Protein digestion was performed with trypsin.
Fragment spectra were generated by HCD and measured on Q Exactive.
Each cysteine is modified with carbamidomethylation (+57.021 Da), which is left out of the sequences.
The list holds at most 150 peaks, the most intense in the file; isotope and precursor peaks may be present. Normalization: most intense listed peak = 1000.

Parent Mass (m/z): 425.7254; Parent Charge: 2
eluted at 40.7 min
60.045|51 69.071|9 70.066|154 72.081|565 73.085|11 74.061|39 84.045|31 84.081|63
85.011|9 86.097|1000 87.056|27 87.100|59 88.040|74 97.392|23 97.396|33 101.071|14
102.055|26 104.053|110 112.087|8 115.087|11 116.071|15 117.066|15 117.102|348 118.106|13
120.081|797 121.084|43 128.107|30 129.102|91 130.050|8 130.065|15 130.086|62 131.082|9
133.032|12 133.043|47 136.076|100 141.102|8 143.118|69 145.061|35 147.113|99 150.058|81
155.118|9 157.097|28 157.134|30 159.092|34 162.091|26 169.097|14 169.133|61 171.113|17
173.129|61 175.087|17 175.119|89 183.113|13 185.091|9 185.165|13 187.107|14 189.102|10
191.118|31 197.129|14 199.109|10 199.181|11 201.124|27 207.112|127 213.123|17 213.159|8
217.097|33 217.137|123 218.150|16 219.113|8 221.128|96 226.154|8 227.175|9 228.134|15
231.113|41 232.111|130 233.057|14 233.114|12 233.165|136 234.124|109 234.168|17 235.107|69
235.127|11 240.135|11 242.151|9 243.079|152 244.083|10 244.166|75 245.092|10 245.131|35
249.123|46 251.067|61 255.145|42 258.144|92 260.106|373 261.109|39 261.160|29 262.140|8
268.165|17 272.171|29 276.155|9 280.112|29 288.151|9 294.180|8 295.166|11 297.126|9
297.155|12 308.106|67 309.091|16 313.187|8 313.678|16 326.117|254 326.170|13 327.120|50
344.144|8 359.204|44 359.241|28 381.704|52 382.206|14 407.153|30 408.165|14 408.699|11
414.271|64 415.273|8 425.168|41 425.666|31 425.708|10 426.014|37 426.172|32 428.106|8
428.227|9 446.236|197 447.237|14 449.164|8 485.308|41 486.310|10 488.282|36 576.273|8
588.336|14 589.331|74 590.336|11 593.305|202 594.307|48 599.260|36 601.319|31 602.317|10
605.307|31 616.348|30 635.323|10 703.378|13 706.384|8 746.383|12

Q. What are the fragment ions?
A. y1 +R at 175.119 | y2 +P at 272.171 | y3 +S at 359.204 | y4 +S at 446.236 | y5 +F at 593.305 | y5++ at 297.155 | y6 +L at 706.384 | b2 +SG at 145.061 | b3 +L at 258.144 | y2-NH3 at 255.145 | y4-H2O at 428.227 | y5-NH3 at 576.273 | y5-H2O++ at 288.151 | y7-NH3 at 746.383 | b3-H2O at 240.135 | a1 at 60.045 | a2 at 117.066 | immonium P at 70.066 | immonium L/I at 86.097 | immonium R-NH3 at 112.087 | immonium F at 120.081 | immonium L/I iso1 at 87.100 | immonium F iso1 at 121.084 | y4 iso1 at 447.237 | y5 iso1 at 594.307

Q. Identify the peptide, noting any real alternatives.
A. SGLFSSPR
How sure: very strong

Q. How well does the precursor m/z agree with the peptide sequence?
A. Calculated m/z 425.7245 implies an error of +2.1 ppm.

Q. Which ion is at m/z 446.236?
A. The peak at m/z 446.236 is assigned to y4, which represents the last 4 residues (SSPR), charge 1+.

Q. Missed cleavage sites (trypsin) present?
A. No site was missed.

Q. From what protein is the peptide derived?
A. Rhodanese domain-containing protein (PLOB_00011392, A0ABN8NE67), residues 100 to 107.